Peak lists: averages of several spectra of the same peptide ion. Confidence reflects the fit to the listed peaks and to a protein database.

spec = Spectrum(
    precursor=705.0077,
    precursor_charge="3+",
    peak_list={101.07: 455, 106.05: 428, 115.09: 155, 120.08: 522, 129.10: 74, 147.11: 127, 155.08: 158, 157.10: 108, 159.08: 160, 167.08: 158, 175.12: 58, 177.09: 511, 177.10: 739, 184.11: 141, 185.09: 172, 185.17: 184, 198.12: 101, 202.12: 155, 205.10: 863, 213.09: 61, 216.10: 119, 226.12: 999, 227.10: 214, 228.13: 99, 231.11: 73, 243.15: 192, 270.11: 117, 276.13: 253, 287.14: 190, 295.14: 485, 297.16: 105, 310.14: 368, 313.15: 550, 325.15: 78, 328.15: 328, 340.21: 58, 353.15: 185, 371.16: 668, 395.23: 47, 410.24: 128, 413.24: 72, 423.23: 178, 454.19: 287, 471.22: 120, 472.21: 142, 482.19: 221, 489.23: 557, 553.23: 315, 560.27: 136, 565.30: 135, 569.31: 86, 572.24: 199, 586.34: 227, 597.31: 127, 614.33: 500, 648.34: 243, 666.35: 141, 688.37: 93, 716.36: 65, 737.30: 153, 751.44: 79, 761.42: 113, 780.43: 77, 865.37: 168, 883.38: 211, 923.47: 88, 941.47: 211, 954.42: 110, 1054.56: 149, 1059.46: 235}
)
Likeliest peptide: GFAPQLPETLPGTDEAPSQAS [very likely]
Modifications: none; Molecular formula: C92H141N23O34; Matched intensity: 59%; Cleavages seen: 9 of 20; From protein: Chromosome partition protein MukB (mukB, P22523); Protein positions: 1466-1486; Order taken from the database: G1-F2, P4-L6, P7-T9, P11-E15, P17-Q19
Fragment ions:
* 101.07 = immonium Q
* 106.05 = y1
* 120.08 = immonium F
* 159.08 = y2-H2O
* 177.09 = y2
* 177.10 = a2
* 205.10 = b2
* 276.13 = b3
* 287.14 = y3-H2O
* 295.14 = internal PSQ-H2O
* 297.16 = internal APQ
* 310.14 = internal PET-H2O
* 313.15 = internal PSQ
* 328.15 = internal PET
* 371.16 = internal PGTD
* 410.24 = internal APQL
* 471.22 = y5-H2O
* 472.21 = y5-NH3
* 489.23 = y5
* 560.27 = y6
* 565.30 = internal PQLPE
* 586.34 = a6
* 597.31 = b6-NH3
* 614.33 = b6
* 666.35 = internal PQLPET
* 923.47 = b9-H2O
* 941.47 = b9
* 1054.56 = b10
* 1059.46 = y11

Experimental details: Origin (species): Escherichia coli. Fragmentation method: HCD.